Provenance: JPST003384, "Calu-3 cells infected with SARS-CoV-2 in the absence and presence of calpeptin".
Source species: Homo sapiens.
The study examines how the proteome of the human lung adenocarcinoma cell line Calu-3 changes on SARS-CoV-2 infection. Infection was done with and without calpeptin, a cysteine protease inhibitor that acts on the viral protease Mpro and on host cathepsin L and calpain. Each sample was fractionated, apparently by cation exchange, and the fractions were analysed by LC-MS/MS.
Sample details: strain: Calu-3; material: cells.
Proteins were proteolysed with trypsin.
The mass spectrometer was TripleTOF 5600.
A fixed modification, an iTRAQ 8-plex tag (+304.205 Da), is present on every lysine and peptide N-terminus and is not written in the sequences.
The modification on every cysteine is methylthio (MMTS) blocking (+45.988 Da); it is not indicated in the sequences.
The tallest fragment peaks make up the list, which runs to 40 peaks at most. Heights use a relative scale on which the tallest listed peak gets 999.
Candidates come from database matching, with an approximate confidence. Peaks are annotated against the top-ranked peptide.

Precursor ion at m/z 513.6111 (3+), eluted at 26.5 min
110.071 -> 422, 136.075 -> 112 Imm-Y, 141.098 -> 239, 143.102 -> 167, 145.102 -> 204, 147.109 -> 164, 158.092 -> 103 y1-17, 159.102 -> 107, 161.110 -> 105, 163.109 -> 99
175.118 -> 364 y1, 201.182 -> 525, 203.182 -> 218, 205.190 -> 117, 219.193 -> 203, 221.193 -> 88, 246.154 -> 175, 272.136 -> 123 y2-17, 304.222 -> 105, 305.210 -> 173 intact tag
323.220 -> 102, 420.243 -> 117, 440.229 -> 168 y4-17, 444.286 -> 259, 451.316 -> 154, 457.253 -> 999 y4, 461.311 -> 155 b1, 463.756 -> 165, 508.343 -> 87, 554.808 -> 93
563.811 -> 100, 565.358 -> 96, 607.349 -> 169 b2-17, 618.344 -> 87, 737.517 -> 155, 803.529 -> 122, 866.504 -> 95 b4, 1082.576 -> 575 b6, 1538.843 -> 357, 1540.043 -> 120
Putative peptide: RYIETDPANR, 90%
Elemental formula: C59[13C]7H107N20[15N]O21
Calculated monoisotopic mass: 1537.8156 Da
Bonds covered: 4 of 9
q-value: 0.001
Observed mass: 1537.811 Da